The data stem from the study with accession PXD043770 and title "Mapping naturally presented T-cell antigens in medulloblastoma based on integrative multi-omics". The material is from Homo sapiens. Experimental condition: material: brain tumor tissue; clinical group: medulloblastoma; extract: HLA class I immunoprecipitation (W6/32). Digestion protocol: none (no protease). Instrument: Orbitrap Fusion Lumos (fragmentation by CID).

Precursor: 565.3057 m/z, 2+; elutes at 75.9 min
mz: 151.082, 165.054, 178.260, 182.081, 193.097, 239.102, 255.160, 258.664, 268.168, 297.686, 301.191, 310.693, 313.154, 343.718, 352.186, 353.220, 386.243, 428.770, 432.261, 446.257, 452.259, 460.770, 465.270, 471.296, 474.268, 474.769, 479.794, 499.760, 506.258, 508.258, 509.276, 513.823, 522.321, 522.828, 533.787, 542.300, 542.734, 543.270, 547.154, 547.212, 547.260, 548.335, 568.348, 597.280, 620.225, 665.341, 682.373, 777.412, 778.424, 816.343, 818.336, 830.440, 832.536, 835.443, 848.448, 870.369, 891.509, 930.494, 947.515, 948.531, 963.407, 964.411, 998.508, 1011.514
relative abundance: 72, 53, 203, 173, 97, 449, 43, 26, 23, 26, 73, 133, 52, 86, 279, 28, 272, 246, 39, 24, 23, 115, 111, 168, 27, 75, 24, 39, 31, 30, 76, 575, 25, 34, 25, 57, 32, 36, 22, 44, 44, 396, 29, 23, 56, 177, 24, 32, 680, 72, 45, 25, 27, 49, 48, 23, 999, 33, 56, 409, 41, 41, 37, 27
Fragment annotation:
- y1 +Y, 182.08
- y2 +G, 239.10
- y3 +L, 352.19
- y4 +I, 465.27
- y7 +HDI, 830.44
- b5, 665.34
- b6 +I, 778.42
- b7 +L, 891.51
- b7++, 446.26
- b8 +G, 948.53
- b8++, 474.77
Peptide: WLHDIILGY
Confidence: near certain
Chemical formula: C56H80N12O13 | Explained intensity: 46% | Bonds covered: 5 of 8 | Protein match: RNA helicase aquarius (AQR, O60306) | Position in protein: 686-694 | Taxon: Homo sapiens | Precursor neutral mass: 1128.597 Da | Order not shown by the fragments: W1-L2, H3-I5